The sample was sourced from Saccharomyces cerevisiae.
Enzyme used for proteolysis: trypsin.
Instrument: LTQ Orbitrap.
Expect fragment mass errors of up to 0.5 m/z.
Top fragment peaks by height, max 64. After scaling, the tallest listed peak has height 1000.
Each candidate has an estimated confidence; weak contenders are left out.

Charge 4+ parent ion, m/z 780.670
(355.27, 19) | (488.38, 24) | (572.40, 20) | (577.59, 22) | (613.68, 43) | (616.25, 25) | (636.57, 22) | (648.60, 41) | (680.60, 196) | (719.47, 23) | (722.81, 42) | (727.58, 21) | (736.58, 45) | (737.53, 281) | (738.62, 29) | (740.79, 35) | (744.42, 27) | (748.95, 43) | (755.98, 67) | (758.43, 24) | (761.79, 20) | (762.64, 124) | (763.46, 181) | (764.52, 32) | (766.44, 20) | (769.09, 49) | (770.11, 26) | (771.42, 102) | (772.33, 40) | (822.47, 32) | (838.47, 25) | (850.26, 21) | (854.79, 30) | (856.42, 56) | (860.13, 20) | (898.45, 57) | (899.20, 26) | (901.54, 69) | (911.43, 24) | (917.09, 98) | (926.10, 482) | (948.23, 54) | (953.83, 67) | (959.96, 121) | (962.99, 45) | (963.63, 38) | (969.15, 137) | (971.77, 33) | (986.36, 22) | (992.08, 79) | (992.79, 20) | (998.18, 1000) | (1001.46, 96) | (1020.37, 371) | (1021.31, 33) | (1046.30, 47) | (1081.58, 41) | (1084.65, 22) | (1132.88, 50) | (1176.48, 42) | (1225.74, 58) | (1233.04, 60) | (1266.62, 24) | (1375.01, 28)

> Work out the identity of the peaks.
572.40 y5 | 901.54 y8 +AEE | 1225.74 y11 +PVK | 854.79 y15²⁺ | 971.77 y17²⁺ +FS | 1020.37 y18²⁺ +P | 680.60 y18³⁺ | 1132.88 y20²⁺ +PK | 1176.48 y21²⁺ +S | 926.10 y25³⁺ | 969.15 y26³⁺ +E | 998.18 y27³⁺ +S | 856.42 b8 | 1081.58 b10 +PK | 771.42 b14²⁺ | 948.23 b17²⁺ +PQE | 1046.30 b19²⁺ +PV | 1375.01 b25²⁺ | 917.09 b25³⁺ | 959.96 b26³⁺ +Q | 838.47 b8-H2O

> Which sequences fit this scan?
KSEPTIISPKPFSKPQEPVKAEEAEQPK, probability 99%

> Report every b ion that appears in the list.
b8, b10, b14, b17, b19, b25 and b26.